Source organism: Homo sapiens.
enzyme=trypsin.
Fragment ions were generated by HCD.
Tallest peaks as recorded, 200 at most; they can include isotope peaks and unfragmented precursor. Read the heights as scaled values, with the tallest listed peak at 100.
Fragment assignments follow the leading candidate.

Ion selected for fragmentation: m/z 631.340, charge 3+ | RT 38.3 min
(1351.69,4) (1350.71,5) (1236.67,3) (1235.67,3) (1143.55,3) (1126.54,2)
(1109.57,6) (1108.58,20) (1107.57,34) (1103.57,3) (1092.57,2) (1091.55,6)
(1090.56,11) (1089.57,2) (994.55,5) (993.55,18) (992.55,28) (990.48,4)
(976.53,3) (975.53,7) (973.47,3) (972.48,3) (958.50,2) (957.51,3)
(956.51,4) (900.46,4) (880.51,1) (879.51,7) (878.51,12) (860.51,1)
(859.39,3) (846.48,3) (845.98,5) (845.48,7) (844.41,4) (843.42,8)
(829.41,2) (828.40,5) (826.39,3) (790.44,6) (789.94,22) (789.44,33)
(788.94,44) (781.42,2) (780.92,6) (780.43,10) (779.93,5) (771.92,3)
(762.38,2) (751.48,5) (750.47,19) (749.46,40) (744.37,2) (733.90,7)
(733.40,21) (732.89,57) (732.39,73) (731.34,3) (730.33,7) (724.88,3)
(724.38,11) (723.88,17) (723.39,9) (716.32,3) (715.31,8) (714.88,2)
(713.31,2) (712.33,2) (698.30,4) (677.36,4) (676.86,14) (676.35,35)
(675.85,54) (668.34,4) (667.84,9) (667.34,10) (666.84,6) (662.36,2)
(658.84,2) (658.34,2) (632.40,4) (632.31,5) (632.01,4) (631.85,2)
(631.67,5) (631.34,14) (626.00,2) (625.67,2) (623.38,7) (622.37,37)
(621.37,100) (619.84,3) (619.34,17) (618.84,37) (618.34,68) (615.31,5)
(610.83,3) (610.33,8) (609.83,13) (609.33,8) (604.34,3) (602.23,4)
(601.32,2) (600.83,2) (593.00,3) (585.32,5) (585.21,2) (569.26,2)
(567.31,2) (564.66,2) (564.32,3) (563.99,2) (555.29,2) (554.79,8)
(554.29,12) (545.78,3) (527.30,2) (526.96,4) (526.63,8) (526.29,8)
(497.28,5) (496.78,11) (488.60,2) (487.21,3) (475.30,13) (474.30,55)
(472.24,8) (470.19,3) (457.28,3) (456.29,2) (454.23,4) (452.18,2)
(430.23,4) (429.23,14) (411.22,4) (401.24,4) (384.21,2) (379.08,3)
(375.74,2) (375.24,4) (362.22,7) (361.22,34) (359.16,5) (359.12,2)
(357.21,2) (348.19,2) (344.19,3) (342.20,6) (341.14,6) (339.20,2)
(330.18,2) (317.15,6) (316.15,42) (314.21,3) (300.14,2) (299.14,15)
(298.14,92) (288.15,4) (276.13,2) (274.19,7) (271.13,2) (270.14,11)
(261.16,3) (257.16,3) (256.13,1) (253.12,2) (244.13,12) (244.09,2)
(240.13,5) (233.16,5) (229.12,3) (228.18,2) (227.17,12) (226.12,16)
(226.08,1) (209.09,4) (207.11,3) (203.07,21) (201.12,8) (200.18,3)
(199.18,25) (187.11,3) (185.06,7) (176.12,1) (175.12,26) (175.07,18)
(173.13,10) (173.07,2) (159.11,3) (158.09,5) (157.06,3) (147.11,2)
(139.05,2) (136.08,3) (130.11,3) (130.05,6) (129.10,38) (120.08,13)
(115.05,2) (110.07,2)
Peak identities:
y1 175.12
y2 274.19
y3 361.22
y4 474.30
y5 621.37
y6 749.46
y6++ 375.24
y7 878.51
y8 992.55
y8++ 496.78
y9 1107.57
y9++ 554.29
y10 1235.67
y10++ 618.34
y11 1350.71
y11++ 675.85
y12++ 732.39
y13++ 788.94
y13+++ 526.29
y14++ 845.48
y14+++ 563.99
y15+++ 593.00
b2 203.07
b3 316.15
b4 429.23
b8 900.46
b10 1143.55
y1-NH3 158.09
y2-NH3 257.16
y3-NH3 344.19
y4-H2O 456.29
y4-NH3 457.28
y5-NH3 604.34
y8-NH3 975.53
y9-H2O 1089.57
y9-NH3 1090.56
y9-NH3++ 545.78
y10-H2O++ 609.33
y10-NH3++ 609.83
y11-H2O++ 666.84
y11-NH3++ 667.34
y12-H2O++ 723.39
y12-NH3++ 723.88
y13-H2O++ 779.93
y13-NH3++ 780.43
b2-H2O 185.06
b3-H2O 298.14
b4-H2O 411.22
a2 175.07
a3 288.15
a4 401.24
precursor-NH3+++ 625.67
precursor+++ 631.34
SV-CO internal 159.11
SL-CO internal 173.13
SV internal 187.11
LL-CO internal 199.18
SL internal 201.12
NE-H2O internal 226.08
LL internal 227.17
LD internal 229.12
FL-CO internal 233.16
NE internal 244.09
DK internal 244.13
FL internal 261.16
SLL internal 314.21
FLS-H2O internal 330.18
LLD internal 342.20
FLS internal 348.19
LDK internal 357.21
DNE internal 359.12
DKD internal 359.16
LDKD internal 472.24
KDNE internal 487.21
imm F 120.08
y1 isotope 176.12
LL-CO internal isotope 200.18
LL internal isotope 228.18
b3-H2O isotope 299.14
b3-H2O 2nd isotope 300.14
b3 isotope 317.15
y3 isotope 362.22
y6++ isotope 375.74
b4 isotope 430.23
y4 isotope 475.30
y8++ isotope 497.28
y13+++ isotope 526.63
y13+++ 2nd isotope 526.96
y13+++ 3rd isotope 527.30
y9++ isotope 554.79
y9++ 2nd isotope 555.29
y14+++ isotope 564.32
y14+++ 2nd isotope 564.66
y10-NH3++ isotope 610.33
y10-NH3++ 2nd isotope 610.83
y10++ isotope 618.84
y10++ 2nd isotope 619.34
y10++ 3rd isotope 619.84
y5 isotope 622.37
y5 2nd isotope 623.38
precursor-NH3+++ isotope 626.00
precursor+++ isotope 631.67
precursor+++ 2nd isotope 632.01
y11-NH3++ isotope 667.84
y11-NH3++ 2nd isotope 668.34
y11++ isotope 676.35
y11++ 2nd isotope 676.86
y11++ 3rd isotope 677.36
y12-NH3++ isotope 724.38
y12++ isotope 732.89
y12++ 2nd isotope 733.40
y12++ 3rd isotope 733.90
y6 isotope 750.47
y13-NH3++ isotope 780.92
y13-NH3++ 2nd isotope 781.42
y13++ isotope 789.44
y13++ 2nd isotope 789.94
y13++ 3rd isotope 790.44
y14++ isotope 845.98
y14++ 2nd isotope 846.48
y7 isotope 879.51
y7 2nd isotope 880.51
y8-NH3 isotope 976.53
y8 isotope 993.55
y8 2nd isotope 994.55
y9 isotope 1108.58
y9 2nd isotope 1109.57
y10 isotope 1236.67
Candidate sequences:
1. DSLLLDKDNEKFLSVR (firm)
Mods: none
Chemical formula: C83H138N22O28
Calculated mass: 1891.0051 Da
Matched intensity: 85%
Bond coverage: 15 of 15
Source protein: Interleukin-1 receptor type 2 (IL1R2, P27930)
Protein positions: 172-187
Organism: Homo sapiens
Residues the ladder does not order: none